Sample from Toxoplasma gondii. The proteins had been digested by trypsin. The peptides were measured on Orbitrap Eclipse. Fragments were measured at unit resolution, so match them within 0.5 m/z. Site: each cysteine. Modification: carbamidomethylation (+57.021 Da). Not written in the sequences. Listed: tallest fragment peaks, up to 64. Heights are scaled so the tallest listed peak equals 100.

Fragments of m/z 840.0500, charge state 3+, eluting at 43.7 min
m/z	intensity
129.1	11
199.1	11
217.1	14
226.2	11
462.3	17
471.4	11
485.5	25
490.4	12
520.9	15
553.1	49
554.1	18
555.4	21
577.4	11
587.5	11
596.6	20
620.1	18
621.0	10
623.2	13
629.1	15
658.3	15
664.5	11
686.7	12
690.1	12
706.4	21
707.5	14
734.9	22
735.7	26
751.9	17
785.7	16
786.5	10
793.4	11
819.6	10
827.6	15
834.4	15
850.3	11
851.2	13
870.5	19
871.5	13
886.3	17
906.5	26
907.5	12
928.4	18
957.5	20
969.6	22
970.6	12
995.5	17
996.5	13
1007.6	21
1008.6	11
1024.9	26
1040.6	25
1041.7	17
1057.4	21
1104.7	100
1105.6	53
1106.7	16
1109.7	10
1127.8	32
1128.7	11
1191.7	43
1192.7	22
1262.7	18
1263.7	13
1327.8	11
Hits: {"SEDKPTPDVASEASPTSIEDGEEK": "99%"}
Mass error: +1.6 ppm
Explained intensity: 62%
Cleavages seen: 14 of 23
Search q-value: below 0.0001
Fragment matches:
- y4, 462.3
- y5 +D, 577.4
- y6 +E, 706.4
- y7 +I, 819.6
- y8 +S, 906.5
- y9 +T, 1007.6
- y10 +P, 1104.7
- y10(2+), 553.1
- y11 +S, 1191.7
- y11(2+), 596.6
- y12 +A, 1262.7
- b2 +SE, 217.1
- b8, 870.5
- b9 +V, 969.6
- b9(2+), 485.5
- b10 +A, 1040.6
- b10(2+), 520.9
- b11 +S, 1127.8
- b12(2+) +E, 629.1
- b13 +A, 1327.8
- b13(2+), 664.5
- b2-H2O, 199.1
- b11-H2O, 1109.7
- b12-H2O(2+), 620.1
- parent-H2O(3+), 834.4
- b8+i, 871.5
- y8+i, 907.5
- b9+i, 970.6
- y9+i, 1008.6
- b10+i, 1041.7
- y10+i, 1105.6
- b11+i, 1128.7
- y11+i, 1192.7
- y12+i, 1263.7